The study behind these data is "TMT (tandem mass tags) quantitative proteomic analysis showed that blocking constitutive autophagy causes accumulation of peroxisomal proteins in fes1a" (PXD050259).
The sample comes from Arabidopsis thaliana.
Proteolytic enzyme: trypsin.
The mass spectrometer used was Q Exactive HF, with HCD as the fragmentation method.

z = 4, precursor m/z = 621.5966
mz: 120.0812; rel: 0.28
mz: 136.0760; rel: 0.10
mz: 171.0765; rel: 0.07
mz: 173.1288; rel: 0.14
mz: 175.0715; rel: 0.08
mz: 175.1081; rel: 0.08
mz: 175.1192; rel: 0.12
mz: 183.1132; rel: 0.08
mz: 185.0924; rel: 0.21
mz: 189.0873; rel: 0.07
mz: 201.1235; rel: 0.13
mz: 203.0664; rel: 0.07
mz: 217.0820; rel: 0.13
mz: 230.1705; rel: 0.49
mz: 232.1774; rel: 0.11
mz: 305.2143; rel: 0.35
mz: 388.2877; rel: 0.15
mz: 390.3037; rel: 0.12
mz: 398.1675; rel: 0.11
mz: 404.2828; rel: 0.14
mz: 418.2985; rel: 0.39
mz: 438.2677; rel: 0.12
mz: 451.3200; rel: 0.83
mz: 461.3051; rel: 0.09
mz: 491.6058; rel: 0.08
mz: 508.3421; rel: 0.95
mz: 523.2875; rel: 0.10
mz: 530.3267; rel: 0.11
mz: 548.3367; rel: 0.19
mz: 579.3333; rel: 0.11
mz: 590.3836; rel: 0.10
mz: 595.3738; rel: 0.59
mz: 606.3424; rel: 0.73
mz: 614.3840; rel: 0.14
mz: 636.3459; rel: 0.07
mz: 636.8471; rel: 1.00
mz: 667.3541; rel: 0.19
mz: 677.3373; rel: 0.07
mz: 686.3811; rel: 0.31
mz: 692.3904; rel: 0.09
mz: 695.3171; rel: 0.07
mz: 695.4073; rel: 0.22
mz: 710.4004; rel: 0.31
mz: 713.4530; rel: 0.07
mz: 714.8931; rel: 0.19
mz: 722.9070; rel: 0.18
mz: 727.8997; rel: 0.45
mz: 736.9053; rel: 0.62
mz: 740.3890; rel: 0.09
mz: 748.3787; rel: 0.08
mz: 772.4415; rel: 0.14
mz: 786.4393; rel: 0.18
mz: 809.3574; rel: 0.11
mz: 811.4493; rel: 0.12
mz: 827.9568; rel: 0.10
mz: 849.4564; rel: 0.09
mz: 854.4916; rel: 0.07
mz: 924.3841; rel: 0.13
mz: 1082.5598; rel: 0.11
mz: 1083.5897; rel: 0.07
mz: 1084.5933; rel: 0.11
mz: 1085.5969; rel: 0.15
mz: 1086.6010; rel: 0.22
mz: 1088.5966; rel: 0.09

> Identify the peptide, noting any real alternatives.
{"[+304.2071]-VSDIRPGQDVTVTTDSGK[+304.2071]": "99%"}

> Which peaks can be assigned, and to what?
173.1288 internal-VT-CO; 175.0715 internal-SD-CO; 183.1132 internal-VT-H2O; 189.0873 internal-TD-CO; 201.1235 internal-VT; 203.0664 internal-SD; 217.0820 internal-TD; 305.2143 cleaved tag; 398.1675 internal-PGQD; 404.2828 b1; 438.2677 b5(2+); 451.3200 y1; 508.3421 y2; 579.3333 b8(2+); 595.3738 y3; 606.3424 b3; 636.8471 b9(2+); 686.3811 b10(2+); 692.3904 y4-H2O; 710.4004 y4; 736.9053 b11(2+); 786.4393 b12(2+); 811.4493 y5; 827.9568 b13-H2O(2+)
Likely co-fragmented peptide: [+304.2071]-GVSFM[+15.9949]VDNC[+57.0215]STTAR, charge 3, m/z 622.30; its peaks: 175.1192 y1; 461.3051 b2; 548.3367 b3; 695.3171 y6; 695.4073 b4; 809.3574 y7; 924.3841 y8